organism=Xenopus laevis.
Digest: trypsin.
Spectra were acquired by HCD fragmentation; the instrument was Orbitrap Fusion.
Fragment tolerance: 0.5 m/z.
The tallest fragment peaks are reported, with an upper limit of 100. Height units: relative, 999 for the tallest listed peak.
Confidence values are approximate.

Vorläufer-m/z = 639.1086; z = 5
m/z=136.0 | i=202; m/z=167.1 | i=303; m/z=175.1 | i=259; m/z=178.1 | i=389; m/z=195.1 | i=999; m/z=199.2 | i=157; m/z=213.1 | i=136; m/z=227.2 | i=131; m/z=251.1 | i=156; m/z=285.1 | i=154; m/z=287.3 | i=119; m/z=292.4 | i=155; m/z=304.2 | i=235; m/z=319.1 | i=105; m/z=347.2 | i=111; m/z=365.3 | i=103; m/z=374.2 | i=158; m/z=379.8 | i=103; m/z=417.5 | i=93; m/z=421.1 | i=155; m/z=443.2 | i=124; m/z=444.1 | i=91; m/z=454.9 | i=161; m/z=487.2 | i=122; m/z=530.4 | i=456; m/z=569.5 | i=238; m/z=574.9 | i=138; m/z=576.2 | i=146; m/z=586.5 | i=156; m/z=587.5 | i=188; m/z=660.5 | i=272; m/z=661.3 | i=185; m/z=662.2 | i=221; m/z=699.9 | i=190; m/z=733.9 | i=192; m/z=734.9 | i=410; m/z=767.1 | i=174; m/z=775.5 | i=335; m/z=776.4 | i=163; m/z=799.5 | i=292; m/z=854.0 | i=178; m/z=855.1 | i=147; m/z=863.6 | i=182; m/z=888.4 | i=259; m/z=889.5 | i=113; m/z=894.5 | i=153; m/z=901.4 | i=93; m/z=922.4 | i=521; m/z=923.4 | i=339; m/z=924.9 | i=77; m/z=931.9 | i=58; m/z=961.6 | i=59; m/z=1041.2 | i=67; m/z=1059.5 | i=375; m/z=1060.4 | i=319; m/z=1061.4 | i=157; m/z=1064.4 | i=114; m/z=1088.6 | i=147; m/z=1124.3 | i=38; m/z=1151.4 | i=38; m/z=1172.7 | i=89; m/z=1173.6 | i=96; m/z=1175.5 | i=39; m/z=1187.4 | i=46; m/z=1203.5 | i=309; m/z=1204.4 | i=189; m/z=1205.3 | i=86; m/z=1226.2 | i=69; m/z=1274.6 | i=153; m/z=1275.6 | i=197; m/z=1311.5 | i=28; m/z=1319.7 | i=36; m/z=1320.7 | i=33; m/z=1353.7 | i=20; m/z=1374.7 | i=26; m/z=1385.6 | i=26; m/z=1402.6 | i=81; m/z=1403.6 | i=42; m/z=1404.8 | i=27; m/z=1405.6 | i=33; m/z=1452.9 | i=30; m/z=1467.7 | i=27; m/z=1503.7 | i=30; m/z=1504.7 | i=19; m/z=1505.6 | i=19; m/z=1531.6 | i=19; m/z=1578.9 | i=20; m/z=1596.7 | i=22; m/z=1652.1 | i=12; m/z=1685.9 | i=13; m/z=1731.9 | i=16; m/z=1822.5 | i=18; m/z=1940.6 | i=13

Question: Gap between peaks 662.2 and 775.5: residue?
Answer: The observed gap, 113.3, agrees with the residue mass of leucine or isoleucine (L/I), 113.1.

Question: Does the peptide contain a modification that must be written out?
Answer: No, nothing to report.

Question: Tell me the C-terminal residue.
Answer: R (arginine).

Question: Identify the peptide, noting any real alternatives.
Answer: GHPEFSTNRQQDAQEFFLHFINMIER, 99%

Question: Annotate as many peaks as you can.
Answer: 167.1 a2; 175.1 y1; 195.1 b2; 304.2 y2; 421.1 b4; 530.4 y8^2; 576.2 b15^3; 660.5 y10^2; 662.2 y5; 733.9 y11^2; 734.9 b13^2; 775.5 y6; 776.4 y6+i; 863.6 b15^2; 922.4 y7; 923.4 y7+i; 1059.5 y8; 1060.4 y8+i; 1172.7 y9; 1319.7 y10; 1320.7 y10+i; 1596.7 b14

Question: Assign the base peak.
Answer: m/z 195.1 is identified as b2, representing the first 2 residues (GH), charge 1+.

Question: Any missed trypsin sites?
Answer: The missed-cleavage count is 1, with no cut after R9.

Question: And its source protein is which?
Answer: Ubiquitin carboxyl-terminal hydrolase (usp5.S, A0A8J0T4P2), residues 422 to 447 (shared; other genes: 1).

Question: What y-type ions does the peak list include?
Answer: y1, y2, y5, y6, y7, y8, y9, y10 and y11.